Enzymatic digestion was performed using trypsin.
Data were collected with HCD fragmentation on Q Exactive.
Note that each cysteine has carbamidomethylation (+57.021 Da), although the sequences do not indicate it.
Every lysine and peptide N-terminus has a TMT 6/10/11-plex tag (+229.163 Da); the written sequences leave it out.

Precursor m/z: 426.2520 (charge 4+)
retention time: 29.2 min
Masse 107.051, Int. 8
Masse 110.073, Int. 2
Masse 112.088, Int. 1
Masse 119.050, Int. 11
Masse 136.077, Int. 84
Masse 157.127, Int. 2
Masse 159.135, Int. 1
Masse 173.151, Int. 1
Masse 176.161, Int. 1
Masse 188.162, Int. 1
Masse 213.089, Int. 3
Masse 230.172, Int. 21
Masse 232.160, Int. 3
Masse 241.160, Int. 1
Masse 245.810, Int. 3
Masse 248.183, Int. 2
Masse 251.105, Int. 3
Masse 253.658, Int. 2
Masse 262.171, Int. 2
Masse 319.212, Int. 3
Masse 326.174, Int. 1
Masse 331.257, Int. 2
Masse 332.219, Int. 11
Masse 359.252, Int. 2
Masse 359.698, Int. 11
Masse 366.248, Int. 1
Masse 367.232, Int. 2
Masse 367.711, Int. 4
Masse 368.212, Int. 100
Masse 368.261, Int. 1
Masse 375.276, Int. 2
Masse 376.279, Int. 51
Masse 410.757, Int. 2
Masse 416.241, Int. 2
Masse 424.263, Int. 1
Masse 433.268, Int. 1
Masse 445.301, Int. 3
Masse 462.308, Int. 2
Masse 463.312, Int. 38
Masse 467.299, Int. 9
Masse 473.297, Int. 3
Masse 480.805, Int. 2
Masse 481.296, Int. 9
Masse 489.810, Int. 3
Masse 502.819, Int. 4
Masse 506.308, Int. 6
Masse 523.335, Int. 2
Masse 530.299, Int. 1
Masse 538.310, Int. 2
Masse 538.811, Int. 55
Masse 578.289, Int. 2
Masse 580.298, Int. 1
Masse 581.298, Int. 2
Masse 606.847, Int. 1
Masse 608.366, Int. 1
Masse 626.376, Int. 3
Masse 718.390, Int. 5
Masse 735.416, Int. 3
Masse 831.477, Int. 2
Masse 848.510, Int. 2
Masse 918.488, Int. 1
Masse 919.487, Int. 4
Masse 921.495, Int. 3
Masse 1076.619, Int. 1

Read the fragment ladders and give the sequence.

The precursor ion at m/z 426.2520 carries charge 4+, so its neutral mass is 1700.979 Da.

y ladder as read from the C-terminus, with water plus a proton (19.018) as the base:
y1 376.279: +357.261 = K(+229.16)
y2 463.312: +87.033 = S
y3 626.376: +163.064 = Y
Subtracting the last y ion from MH+: 1075.61 = a gap, left open

The b ladder begins at 1.007 (a proton) and is read from the N-terminus:
b1 367.232: +366.225 = H with the terminal +229.16
b2 523.335: +156.103 = R
b4 735.416: +212.081 = a gap consistent with D + P
b5 848.510: +113.094 = L/I
b7 1076.619: +228.109 = a gap consistent with D + L/I, or E + V, or M + P
Interval from the last b ion to the full peptide (MH+ less H2O): 607.36 = a gap, left open

Putting the steps together: HR<212.081>L<228.109>YSK. This is not a full sequence. L stands for leucine or isoleucine, which have the same mass.

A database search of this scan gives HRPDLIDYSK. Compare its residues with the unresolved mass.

Gap 212.081 -> PD (212.080)
Gap 228.109 -> ID (228.111)
The peptide's calculated mass is 1700.962 Da.

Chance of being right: 0.99
Assigned peaks: 368.212 = b4(2+), 136.077 = imm Y, 538.811 = b7(2+), 376.279 = y1, 463.312 = y2, 230.172 = intact tag, 359.698 = b4-NH3(2+), 481.296 = b6(2+), 506.308 = b2-NH3, 718.390 = b4-NH3, 213.089 = internal-PD, 251.105 = internal-YS, 735.416 = b4, 245.810 = b4(3+), 626.376 = y3, 445.301 = y2-H2O, 232.160 = y2(2+), 262.171 = b2(2+), 253.658 = b2-NH3(2+), 416.241 = b5-NH3(2+), 367.232 = b1, 359.252 = y1-NH3, 110.073 = imm H, 831.477 = b5-NH3, 848.510 = b5, 523.335 = b2, 326.174 = internal-PDL, 112.088 = imm R-NH3, 608.366 = y3-H2O, 530.299 = b7-NH3(2+), 1076.619 = b7